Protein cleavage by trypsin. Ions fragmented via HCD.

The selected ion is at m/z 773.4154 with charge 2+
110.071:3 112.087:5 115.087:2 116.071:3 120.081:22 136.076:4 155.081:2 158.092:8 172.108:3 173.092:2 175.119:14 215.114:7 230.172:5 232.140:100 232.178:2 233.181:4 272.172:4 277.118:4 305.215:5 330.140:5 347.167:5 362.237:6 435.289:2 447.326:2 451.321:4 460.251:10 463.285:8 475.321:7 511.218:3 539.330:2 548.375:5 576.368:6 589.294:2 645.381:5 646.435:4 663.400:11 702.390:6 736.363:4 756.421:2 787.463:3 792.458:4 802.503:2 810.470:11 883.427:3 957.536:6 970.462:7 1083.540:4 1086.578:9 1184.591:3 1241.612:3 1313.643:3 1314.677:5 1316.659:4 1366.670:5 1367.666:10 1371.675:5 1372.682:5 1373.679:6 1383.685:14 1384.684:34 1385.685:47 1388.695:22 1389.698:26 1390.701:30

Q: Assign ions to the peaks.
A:
175.119 y(1)
232.140 y(2)
347.167 y(3)
460.251 y(4)
589.294 y(5)
736.363 y(6)
883.427 y(7)
970.462 y(8)
1083.540 y(9)
1184.591 y(10)
362.237 b(1)
463.285 b(2)
576.368 b(3)
663.400 b(4)
810.470 b(5)
957.536 b(6)
1086.578 b(7)
158.092 y(1)-NH3
215.114 y(2)-NH3
330.140 y(3)-NH3
792.458 b(5)-H2O
435.289 a(2)
548.375 a(3)
277.118 internal FE
511.218 internal SFFE
112.087 immonium R-NH3
120.081 immonium F
305.215 whole tag

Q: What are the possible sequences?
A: [TMTpro]-GTISFFEIDGR (secure)

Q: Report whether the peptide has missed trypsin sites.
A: None.

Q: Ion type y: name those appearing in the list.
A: y1, y2, y3, y4, y5, y6, y7, y8, y9 and y10.